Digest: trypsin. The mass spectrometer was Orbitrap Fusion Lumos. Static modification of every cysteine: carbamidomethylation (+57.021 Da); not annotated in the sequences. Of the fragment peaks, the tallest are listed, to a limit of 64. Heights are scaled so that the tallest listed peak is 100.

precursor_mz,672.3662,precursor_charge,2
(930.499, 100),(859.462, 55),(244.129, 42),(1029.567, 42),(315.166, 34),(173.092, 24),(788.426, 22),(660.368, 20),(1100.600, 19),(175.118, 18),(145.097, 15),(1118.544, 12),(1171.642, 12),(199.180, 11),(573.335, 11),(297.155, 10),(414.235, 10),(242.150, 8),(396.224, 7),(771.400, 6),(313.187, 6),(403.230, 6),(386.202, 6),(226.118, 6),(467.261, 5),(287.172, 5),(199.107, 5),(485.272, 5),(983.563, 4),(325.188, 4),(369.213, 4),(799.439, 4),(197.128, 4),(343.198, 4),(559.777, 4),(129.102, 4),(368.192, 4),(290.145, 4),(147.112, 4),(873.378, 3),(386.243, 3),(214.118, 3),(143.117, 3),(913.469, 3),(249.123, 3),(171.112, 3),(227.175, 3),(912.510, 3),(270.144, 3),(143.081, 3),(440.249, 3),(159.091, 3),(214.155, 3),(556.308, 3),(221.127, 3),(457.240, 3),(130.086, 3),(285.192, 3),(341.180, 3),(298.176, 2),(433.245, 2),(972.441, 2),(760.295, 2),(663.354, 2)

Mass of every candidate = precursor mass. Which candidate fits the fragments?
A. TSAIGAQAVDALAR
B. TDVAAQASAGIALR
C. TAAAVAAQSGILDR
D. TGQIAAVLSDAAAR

Best fit: C
Matched b and y ions stand at 2 for A, 1 for B, 18 for C and 1 for D.

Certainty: 0.99
Peak annotations:
175.118 y1
290.145 y2
403.230 y3
573.335 y5
660.368 y6
788.426 y7
859.462 y8
930.499 y9
1029.567 y10
1100.600 y11
1171.642 y12
173.092 b2
244.129 b3
315.166 b4
414.235 b5
485.272 b6
556.308 b7
771.400 b9
386.202 y3-NH3
913.469 y9-NH3
457.240 y9-NH3²⁺
226.118 b3-H2O
297.155 b4-H2O
396.224 b5-H2O
467.261 b6-H2O
145.097 a2
287.172 a4
386.243 a5
143.081 int(AA)
143.117 int(AV-CO)
171.112 int(AV)
199.180 int(IL-CO)
214.118 int(AAA)
227.175 int(IL)
242.150 int(AAV)
313.187 int(AAAV)